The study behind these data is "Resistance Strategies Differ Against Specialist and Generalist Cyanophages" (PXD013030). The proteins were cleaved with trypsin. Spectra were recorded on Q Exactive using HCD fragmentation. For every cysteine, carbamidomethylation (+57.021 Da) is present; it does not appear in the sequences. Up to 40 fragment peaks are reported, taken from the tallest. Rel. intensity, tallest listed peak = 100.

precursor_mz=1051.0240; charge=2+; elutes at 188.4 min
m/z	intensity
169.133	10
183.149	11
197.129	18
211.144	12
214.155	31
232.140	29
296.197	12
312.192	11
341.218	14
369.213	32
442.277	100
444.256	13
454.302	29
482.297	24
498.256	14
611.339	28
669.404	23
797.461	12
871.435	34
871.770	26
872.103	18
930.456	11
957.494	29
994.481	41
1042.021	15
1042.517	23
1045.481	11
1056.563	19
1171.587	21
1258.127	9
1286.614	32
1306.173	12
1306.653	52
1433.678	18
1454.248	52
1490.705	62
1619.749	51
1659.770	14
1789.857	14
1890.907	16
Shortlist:
  LPTGIEGFDDVCQGGLPIGR - high
PTMs: only the fixed ones
Calculated monoisotopic mass: 2100.0310 Da
Precursor mass error: +1.2 ppm
Explained intensity: 71%
Backbone bonds with an ion: 15 of 19
Identified fragments:
- y4, 442.277
- y14, 1490.705
- y15, 1619.749
- y19 2+, 994.481
- b4, 369.213
- y12, 1286.614
- a5, 454.302
- y2, 232.140
- y9, 957.494
- b6, 611.339
- b5, 482.297
- y7, 669.404
- precursor-NH3 2+, 1042.517
- y11, 1171.587
- y10, 1056.563
- y13, 1433.678
- y18, 1890.907
- precursor-H2O 2+, 1042.021
- b16, 1659.770
- a4, 341.218
- y17, 1789.857
- int(PTGIE), 498.256
- b2, 211.144
- y8, 797.461
- b9, 930.456
- b10, 1045.481
- a2, 183.149
- b3, 312.192